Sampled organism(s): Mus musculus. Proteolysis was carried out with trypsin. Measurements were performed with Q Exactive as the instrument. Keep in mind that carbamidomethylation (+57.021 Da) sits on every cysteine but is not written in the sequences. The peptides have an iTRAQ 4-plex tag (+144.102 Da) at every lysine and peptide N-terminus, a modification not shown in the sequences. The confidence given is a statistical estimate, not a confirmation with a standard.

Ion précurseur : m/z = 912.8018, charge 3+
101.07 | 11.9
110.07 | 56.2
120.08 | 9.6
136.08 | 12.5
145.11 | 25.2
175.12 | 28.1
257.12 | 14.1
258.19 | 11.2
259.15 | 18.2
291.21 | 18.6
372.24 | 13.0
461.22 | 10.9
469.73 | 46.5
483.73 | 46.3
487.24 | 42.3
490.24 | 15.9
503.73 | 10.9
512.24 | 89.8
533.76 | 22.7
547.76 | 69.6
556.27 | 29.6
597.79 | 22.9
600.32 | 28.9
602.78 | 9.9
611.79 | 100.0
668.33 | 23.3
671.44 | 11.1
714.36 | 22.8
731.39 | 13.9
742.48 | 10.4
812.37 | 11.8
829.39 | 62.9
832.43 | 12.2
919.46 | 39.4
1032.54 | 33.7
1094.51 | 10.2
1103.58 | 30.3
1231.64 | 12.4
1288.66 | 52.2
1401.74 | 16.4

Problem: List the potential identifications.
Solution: NNNINDHGAQLLGQALSTLQNSNR - 99%

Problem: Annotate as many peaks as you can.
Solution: imm(Q) (101.07) | imm(H) (110.07) | tag ion (145.11) | y1 (175.12) | int GAQ (257.12) | b1 (259.15) | b7++ (483.73) | b3 (487.24) | y4 (490.24) | b8-NH3++ (503.73) | b8++ (512.24) | b9++ (547.76) | b4 (600.32) | b10-H2O++ (602.78) | b10++ (611.79) | b11++ (668.33) | b5 (714.36) | y6 (731.39) | b6-NH3 (812.37) | b6 (829.39) | y7 (832.43) | y8 (919.46) | y9 (1032.54) | b9 (1094.51) | y10 (1103.58) | y11 (1231.64) | y12 (1288.66) | y13 (1401.74)

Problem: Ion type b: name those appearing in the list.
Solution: b1, b3, b4, b5, b6, b7, b8, b9, b10 and b11.